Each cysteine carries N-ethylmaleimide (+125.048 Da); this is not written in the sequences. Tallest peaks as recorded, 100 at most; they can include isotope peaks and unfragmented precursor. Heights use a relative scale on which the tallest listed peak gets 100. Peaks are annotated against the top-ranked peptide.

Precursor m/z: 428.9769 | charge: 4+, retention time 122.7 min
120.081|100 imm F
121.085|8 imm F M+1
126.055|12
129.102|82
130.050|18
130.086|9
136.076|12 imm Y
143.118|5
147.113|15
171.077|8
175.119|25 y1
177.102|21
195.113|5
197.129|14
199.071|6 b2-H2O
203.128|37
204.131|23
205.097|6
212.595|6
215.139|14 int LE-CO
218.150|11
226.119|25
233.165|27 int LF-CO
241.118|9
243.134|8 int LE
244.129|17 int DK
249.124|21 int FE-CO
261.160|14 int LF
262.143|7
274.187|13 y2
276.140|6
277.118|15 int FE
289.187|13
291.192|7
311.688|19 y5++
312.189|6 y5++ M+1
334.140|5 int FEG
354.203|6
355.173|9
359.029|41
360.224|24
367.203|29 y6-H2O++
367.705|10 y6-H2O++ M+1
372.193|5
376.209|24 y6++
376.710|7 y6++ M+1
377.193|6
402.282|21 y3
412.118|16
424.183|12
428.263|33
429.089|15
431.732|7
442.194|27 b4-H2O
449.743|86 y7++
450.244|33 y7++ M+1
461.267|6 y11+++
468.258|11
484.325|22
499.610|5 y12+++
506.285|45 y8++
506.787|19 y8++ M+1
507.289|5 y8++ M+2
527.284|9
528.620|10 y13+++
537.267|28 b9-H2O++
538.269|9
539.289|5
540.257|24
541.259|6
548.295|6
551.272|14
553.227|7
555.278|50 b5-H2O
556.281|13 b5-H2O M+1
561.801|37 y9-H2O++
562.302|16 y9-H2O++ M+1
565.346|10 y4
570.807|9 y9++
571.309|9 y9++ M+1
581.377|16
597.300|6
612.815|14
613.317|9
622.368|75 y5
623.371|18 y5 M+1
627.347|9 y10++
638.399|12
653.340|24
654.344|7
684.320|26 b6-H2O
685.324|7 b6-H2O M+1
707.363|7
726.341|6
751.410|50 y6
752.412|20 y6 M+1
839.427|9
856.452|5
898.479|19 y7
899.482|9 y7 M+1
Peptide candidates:
- ESDKLELFEGYKVR: 0.99
Modified residues: none | Chemical formula: C77H121N19O25 | Mass error: +0.2 ppm | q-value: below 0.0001 | Measured neutral mass: 1711.878 Da | Residues whose order the peaks leave open: none

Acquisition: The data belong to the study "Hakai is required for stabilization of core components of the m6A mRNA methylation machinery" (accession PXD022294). The sample material stems from Drosophila melanogaster. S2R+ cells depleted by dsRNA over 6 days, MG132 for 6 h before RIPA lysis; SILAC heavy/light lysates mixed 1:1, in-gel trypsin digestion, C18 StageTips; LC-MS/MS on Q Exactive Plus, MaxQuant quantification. Experimental condition: strain: S2R+; material: cells; genotype: control knockdown (lacZ dsRNA). Cleavage enzyme: trypsin. Fragment spectra were generated by HCD and measured on Q Exactive Plus.